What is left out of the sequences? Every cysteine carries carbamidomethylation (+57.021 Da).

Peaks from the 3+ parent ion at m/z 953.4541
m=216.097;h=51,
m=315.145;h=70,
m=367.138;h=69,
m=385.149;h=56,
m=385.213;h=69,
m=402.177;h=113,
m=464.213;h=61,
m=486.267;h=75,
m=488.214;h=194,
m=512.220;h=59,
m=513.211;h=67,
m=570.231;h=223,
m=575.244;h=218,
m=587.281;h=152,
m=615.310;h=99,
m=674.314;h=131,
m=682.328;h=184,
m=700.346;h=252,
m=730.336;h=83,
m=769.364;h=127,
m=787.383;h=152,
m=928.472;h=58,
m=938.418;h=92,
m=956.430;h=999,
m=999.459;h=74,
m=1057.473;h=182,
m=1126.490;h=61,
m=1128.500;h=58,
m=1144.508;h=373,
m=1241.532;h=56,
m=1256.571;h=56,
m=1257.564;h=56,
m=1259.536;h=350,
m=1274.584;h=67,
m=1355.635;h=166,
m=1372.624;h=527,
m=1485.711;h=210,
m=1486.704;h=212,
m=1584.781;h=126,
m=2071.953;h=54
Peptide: QSWQGLSPDFQVLLDSTPEDETHTK - high
Formula: C125H188N32O45; Precursor error: -0.1 ppm; Bond coverage: 16 of 24; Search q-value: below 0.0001; Source protein: FAD-binding domain-containing protein (SMACR_06900, A0A8S8ZUA5); Protein positions: 450-474; Protein's organism: Sordaria macrospora; Neutral mass: 2857.340 Da
Fragment annotation: 216.097 is b2; 315.145 is internal WQ; 385.149 is b3-NH3; 385.213 is y3; 402.177 is b3; 486.267 is y4; 488.214 is internal PDFQ; 512.220 is b4-H2O; 513.211 is b4-NH3; 570.231 is b5-NH3; 587.281 is internal PDFQV; 615.310 is y5; 682.328 is b6-H2O; 700.346 is b6; 730.336 is y6; 769.364 is b7-H2O; 787.383 is b7; 938.418 is y8-H2O; 956.430 is y8; 999.459 is b9; 1057.473 is y9; 1126.490 is y10-H2O; 1128.500 is b10-H2O; 1144.508 is y10; 1241.532 is y11-H2O; 1256.571 is b11-H2O; 1257.564 is b11-NH3; 1259.536 is y11; 1274.584 is b11; 1355.635 is b12-H2O; 1372.624 is y12; 1485.711 is y13; 1486.704 is b13; 1584.781 is y14; 2071.953 is y18

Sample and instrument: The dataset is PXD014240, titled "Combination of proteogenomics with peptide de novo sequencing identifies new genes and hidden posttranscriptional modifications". Biological source: Sordaria macrospora. Conditions of this sample: strain: R19027 (wild type); genotype: wild type; genome: PRJNA391581; material: mycelium; time: 7 days; medium: BMM liquid medium; method: trypsin digestion, pH 8. The sample was digested using trypsin.